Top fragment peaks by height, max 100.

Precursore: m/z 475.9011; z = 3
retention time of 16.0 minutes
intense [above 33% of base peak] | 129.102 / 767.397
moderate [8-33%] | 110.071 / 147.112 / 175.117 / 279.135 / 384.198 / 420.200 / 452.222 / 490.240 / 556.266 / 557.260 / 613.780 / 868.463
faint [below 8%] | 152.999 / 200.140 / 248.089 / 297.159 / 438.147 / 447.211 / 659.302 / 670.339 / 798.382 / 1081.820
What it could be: {"AKDDQTPLHCAAR": "99%"}
Monoisotopic mass: 1424.6830 Da
Mass error: -1.1 ppm
Share of listed intensity explained: 64%
Peak labels: 175.117 [y(1)]; 420.200 [y(4)]; 557.260 [y(5)]; 279.135 [y(5)++]; 670.339 [y(6)]; 767.397 [y(7)]; 384.198 [y(7)++]; 868.463 [y(8)]; 556.266 [y(10)++]; 613.780 [y(11)++]; 452.222 [y(12)+++]; 200.140 [b(2)]; 659.302 [b(6)]; 490.240 [y(9)-NH3++]; 297.159 [b(3)-H2O]; 110.071 [immonium H]

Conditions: Species listed for the study: Homo sapiens and Mus musculus. Conditions of this sample: strain: C57BL/6; material: cerebellum; genotype: wild type; extract: whole tissue lysate (8 M urea); method: Orbitrap Exploris 480. Proteolysis: trypsin. The method of fragmentation was HCD.